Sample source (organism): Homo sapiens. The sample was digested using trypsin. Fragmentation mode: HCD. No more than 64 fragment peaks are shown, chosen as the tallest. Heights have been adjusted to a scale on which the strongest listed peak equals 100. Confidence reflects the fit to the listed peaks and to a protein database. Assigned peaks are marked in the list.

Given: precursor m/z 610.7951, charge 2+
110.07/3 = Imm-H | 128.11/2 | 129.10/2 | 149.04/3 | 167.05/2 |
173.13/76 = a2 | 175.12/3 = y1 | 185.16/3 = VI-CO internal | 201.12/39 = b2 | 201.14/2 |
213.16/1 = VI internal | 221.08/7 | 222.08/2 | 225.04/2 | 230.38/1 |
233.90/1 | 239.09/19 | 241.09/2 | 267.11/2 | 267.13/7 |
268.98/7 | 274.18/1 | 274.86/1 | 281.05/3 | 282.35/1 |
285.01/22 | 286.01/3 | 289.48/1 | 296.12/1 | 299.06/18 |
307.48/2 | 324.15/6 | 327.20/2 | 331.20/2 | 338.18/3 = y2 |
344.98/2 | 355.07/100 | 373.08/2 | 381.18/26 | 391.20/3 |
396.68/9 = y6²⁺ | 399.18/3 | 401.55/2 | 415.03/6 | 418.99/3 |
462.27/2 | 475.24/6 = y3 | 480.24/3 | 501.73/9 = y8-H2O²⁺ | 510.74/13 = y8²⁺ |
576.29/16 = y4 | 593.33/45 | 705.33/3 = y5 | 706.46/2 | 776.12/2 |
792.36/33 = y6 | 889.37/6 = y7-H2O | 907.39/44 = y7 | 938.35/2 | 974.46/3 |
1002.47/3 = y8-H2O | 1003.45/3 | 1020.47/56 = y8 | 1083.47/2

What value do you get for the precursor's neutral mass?
The expression (m/z − 1.00728) × 2 evaluates to 1219.576 Da.

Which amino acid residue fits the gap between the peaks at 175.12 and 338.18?
The gap equals 163.06 and corresponds to tyrosine (Y), which has a residue mass of 163.06.

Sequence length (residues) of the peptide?
It has 10 residues.

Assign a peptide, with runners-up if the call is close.
TVIDSQ[+0.9840]THYR - 0.99

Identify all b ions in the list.
b2.

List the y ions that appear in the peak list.
y1, y2, y3, y4, y5, y6, y7 and y8.

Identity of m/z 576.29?
The peak at m/z 576.29 is the ion y4, which here means the last 4 residues (THYR), charge 1+.

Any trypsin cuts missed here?
The peptide contains none.